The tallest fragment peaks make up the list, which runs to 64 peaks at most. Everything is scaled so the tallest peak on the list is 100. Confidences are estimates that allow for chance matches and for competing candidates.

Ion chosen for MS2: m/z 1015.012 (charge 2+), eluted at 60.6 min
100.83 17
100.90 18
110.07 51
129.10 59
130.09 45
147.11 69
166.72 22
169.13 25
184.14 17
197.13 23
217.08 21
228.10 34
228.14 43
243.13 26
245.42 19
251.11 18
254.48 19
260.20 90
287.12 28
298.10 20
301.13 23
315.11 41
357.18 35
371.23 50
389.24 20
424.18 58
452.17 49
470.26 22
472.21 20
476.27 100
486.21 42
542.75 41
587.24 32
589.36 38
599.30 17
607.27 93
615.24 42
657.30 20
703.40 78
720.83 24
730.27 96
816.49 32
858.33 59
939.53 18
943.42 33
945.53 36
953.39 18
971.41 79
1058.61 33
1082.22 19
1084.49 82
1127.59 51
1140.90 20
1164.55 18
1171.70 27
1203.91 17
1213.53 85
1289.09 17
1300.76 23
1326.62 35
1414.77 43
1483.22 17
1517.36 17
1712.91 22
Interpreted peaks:
110.07 → imm. H
129.10 → y1-H2O
130.09 → y1-NH3
147.11 → y1
217.08 → SE internal
228.14 → IN internal
243.13 → IE internal
260.20 → y2
287.12 → a3
298.10 → C[Carbamidomethyl]H internal
301.13 → HY internal
315.11 → b3
357.18 → DQL internal
371.23 → y3-H2O
389.24 → y3
424.18 → a4
452.17 → b4
476.27 → y4
486.21 → b8^2
542.75 → b9^2
587.24 → a5
589.36 → y5
607.27 → b10^2
615.24 → b5
703.40 → y6
720.83 → b12^2
730.27 → b6
816.49 → y7
858.33 → b7
943.42 → a8
945.53 → y8
953.39 → b8-H2O
971.41 → b8
1058.61 → y9
1084.49 → b9
1171.70 → y10
1213.53 → b10
1326.62 → b11
1414.77 → y12
Call: PGC[Carbamidomethyl]HYDQLIEINLSELK - firm
Chemical formula: C89H141N23O29S
Calculated monoisotopic mass: 2027.9986 Da
Share of listed intensity explained: 78%
Backbone bonds with an ion: 14 of 16
Source protein: Aconitate hydratase, mitochondrial (ACO2, Q99798)
Protein's organism: Homo sapiens

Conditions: Material from Homo sapiens was analysed. Ions fragmented via HCD.